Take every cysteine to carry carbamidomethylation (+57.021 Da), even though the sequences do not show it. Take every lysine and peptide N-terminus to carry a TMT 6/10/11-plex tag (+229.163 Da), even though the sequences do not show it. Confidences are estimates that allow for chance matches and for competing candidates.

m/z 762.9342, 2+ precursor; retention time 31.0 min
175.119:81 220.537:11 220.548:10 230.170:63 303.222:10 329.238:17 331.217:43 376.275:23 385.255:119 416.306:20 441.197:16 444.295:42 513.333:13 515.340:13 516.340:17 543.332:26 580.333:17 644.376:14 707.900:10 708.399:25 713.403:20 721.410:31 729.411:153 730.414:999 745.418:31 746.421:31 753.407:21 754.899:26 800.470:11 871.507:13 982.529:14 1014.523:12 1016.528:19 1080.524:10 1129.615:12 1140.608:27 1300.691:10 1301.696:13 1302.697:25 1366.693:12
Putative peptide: VVDGTVAPGDPIR 0.99
Chemical formula: C64[13C]4H114N17[15N]O21
Monoisotopic mass: 1523.8510 Da
Error: +1.8 ppm
Explained intensity: 19%
Backbone bonds with an ion: 6 of 12
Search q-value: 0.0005
Protein's organism: Oceanidesulfovibrio marinus
Observed mass: 1523.854 Da
Peak assignments:
175.119 81 y1
220.537 11 unassigned
220.548 10 unassigned
230.170 63 whole tag
303.222 10 unassigned
329.238 17 b1
331.217 43 unassigned
376.275 23 unassigned
385.255 119 y3
416.306 20 unassigned
441.197 16 unassigned
444.295 42 unassigned
513.333 13 unassigned
515.340 13 a3
516.340 17 unassigned
543.332 26 b3
580.333 17 unassigned
644.376 14 unassigned
707.900 10 unassigned
708.399 25 unassigned
713.403 20 unassigned
721.410 31 unassigned
729.411 153 unassigned
730.414 999 unassigned
745.418 31 unassigned
746.421 31 unassigned
753.407 21 unassigned
754.899 26 unassigned
800.470 11 b6
871.507 13 b7
982.529 14 y10
1014.523 12 unassigned
1016.528 19 unassigned
1080.524 10 y11-NH3
1129.615 12 unassigned
1140.608 27 b10
1300.691 10 unassigned
1301.696 13 unassigned
1302.697 25 unassigned
1366.693 12 unassigned

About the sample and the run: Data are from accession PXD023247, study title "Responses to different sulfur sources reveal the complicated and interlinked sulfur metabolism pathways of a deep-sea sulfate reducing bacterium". The sample is from Oceanidesulfovibrio marinus. enzyme=trypsin. MS/MS on Q Exactive Plus, fragmentation by HCD.